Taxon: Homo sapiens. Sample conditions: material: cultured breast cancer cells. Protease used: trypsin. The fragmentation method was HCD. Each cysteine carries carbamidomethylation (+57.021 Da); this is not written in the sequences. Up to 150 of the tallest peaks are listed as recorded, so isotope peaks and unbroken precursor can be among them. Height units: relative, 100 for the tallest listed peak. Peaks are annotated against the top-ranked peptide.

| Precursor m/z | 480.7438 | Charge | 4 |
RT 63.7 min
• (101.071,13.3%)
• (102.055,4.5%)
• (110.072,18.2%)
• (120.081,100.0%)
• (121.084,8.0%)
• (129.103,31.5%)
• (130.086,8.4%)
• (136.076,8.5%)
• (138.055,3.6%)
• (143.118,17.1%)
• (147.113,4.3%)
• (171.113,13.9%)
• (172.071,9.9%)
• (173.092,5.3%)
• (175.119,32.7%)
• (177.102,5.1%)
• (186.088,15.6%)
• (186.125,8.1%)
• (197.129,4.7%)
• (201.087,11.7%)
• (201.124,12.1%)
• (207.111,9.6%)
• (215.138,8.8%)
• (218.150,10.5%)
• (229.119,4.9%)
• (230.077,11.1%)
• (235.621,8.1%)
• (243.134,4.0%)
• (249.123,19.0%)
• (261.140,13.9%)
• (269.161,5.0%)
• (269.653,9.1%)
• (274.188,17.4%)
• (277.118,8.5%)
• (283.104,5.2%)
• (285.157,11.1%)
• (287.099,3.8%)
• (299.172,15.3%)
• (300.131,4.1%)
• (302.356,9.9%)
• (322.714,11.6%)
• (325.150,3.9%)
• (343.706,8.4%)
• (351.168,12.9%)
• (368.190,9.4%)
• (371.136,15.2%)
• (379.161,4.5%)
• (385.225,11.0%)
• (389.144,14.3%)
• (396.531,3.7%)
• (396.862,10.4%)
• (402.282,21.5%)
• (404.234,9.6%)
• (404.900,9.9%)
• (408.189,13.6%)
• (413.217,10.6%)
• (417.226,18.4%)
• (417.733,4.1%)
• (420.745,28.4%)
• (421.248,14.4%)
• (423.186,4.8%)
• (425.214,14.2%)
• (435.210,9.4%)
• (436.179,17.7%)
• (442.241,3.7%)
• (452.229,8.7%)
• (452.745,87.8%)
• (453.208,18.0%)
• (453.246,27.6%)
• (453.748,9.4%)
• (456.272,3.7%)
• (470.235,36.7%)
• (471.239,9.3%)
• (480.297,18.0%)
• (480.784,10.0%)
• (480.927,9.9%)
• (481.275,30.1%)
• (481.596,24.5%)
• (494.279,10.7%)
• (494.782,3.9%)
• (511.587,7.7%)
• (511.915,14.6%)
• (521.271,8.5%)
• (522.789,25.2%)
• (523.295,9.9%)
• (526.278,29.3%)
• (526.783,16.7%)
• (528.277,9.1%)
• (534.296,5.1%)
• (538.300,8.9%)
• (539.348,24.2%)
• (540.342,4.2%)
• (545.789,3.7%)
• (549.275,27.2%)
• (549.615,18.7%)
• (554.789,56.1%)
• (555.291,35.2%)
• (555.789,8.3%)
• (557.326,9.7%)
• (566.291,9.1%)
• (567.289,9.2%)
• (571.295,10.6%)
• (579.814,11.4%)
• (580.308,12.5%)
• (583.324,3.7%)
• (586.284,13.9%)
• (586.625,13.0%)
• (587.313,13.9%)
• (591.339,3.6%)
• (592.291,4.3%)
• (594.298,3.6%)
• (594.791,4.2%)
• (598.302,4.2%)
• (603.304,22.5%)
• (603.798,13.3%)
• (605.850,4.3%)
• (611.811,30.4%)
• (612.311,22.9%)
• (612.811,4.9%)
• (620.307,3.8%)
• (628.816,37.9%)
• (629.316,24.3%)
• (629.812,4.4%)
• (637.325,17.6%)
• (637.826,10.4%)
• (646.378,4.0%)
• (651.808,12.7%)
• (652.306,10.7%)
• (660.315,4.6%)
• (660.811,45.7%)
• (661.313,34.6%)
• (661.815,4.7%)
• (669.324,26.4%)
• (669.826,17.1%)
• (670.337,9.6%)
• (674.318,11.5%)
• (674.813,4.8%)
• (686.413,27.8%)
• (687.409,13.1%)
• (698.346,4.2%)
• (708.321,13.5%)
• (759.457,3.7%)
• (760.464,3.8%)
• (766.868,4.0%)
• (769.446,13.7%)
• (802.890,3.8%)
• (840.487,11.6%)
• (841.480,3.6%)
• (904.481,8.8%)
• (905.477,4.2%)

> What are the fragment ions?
{"175.119": "y1", "274.188": "y2", "402.282": "y3", "686.413": "y5", "343.706": "y5++", "417.226": "y6++", "904.481": "y7", "452.745": "y7++", "526.278": "y8++", "554.789": "y9++", "611.811": "y10++", "669.324": "y11++", "171.113": "b2", "299.172": "b3", "413.217": "b4", "470.235": "b5", "583.324": "b6", "698.346": "b7", "769.446": "y6-CH4SO", "385.225": "y6-CH4SO++", "840.487": "y7-CH4SO", "420.745": "y7-CH4SO++", "494.279": "y8-CH4SO++", "522.789": "y9-CH4SO++", "579.814": "y10-CH4SO++", "637.325": "y11-CH4SO++", "660.315": "y11-H2O++", "660.811": "y11-NH3++", "802.890": "y14-NH3++", "452.229": "b5-H2O", "453.208": "b5-NH3", "566.291": "b6-NH3", "143.118": "a2", "442.241": "a5", "172.071": "int. NG", "186.088": "int. GQ", "201.124": "int. LD-CO", "229.119": "int. LD", "230.077": "int. DN", "285.157": "int. NGL", "287.099": "int. DNG", "300.131": "int. GQN", "101.071": "imm(Q)", "110.072": "imm(H)", "120.081": "imm(F)", "121.084": "imm(F) isotope", "421.248": "y7-CH4SO++ isotope", "453.246": "y7++ isotope", "453.748": "y7++ 2nd isotope", "471.239": "b5 isotope", "494.782": "y8-CH4SO++ isotope", "523.295": "y9-CH4SO++ isotope", "526.783": "y8++ isotope", "555.291": "y9++ isotope", "555.789": "y9++ 2nd isotope", "612.311": "y10++ isotope", "612.811": "y10++ 2nd isotope", "637.826": "y11-CH4SO++ isotope", "661.313": "y11-NH3++ isotope", "661.815": "y11-NH3++ 2nd isotope", "669.826": "y11++ isotope", "905.477": "y7 isotope"}

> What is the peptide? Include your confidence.
  LGQNGLDNGFAM[Oxidation]FHKVR: 0.99

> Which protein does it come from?
Peroxisomal acyl-coenzyme A oxidase 3 (ACOX3, O15254), residues 251 to 267.

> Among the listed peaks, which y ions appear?
y1, y2, y3, y5, y6, y7, y8, y9, y10 and y11.

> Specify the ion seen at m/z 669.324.
At m/z 669.324: y11++, corresponding to the last 11 residues (DNGFAMFHKVR), charge 2+.